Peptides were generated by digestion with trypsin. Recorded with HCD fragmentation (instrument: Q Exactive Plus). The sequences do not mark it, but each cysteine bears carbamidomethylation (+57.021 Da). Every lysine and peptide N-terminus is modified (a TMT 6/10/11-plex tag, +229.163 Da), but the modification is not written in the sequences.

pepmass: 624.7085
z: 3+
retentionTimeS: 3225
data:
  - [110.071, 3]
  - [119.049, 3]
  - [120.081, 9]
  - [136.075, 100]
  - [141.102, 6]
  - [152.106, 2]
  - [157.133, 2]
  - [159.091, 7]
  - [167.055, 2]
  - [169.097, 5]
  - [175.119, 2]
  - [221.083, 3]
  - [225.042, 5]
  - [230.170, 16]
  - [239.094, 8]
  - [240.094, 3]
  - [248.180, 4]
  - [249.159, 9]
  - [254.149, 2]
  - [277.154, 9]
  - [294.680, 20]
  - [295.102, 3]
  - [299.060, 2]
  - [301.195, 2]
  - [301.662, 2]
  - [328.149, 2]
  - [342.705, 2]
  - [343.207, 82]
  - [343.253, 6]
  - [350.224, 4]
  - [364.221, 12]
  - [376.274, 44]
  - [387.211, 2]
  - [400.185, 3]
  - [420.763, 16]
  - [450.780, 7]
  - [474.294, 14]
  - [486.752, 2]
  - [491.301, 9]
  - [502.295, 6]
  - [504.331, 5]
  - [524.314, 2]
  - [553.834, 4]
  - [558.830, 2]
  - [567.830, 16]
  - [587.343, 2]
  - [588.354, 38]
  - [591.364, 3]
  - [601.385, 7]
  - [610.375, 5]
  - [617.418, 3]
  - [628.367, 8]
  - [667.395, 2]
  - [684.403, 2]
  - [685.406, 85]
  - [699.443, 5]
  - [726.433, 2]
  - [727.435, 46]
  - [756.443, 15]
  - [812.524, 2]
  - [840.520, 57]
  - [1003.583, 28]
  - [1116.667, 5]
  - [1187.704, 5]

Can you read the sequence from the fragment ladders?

The precursor at m/z 624.7085, charge 3+, has a neutral mass of 1871.104 Da.

y ladder as read from the C-terminus, with water plus a proton (19.018) as the base:
y1 376.274: +357.256 = K(+229.16)
y2 491.301: +115.027 = D
y3 588.354: +97.053 = P
y4 685.406: +97.052 = P
y5 756.443: +71.037 = A
Step from the final y ion to the whole peptide (MH+): 1115.67 = a gap, not read here

Beginning at a proton (1.007), read the b ions from the N-terminus:
b1 343.253: +342.246 = L/I with the terminal +229.16
b2 474.294: +131.041 = M
b4 628.367: +154.073 = a gap that fits G + P (order open)
b5 727.435: +99.068 = V
b6 840.520: +113.085 = L/I
b7 1003.583: +163.063 = Y
b8 1116.667: +113.084 = L/I
b9 1187.704: +71.037 = A

Result: LM<gap 154.073>VLYLAPPDK, incomplete where a mass is shown. Mass does not tell L from I, so L stands for either.

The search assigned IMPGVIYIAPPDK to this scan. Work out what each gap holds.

PG weighs 154.074, for the gap of 154.073.
Calculated mass 1871.100 Da; observed 1871.104 Da.

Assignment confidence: very strong
Peak assignments: immonium Y = 136.075; y4 = 685.406; y4^2 = 343.207; b6 = 840.520; b5 = 727.435; y1 = 376.274; y3 = 588.354; b7 = 1003.583; y3^2 = 294.680; tag ion = 230.170; y5 = 756.443; b2 = 474.294; internal IY = 277.154; y2 = 491.301; internal IY-CO = 249.159; b4 = 628.367; b1 = 343.253; internal AP-CO = 141.102; b9 = 1187.704; b8 = 1116.667; internal AP = 169.097; a5 = 699.443; y4-H2O = 667.395; internal PGV = 254.149; a6 = 812.524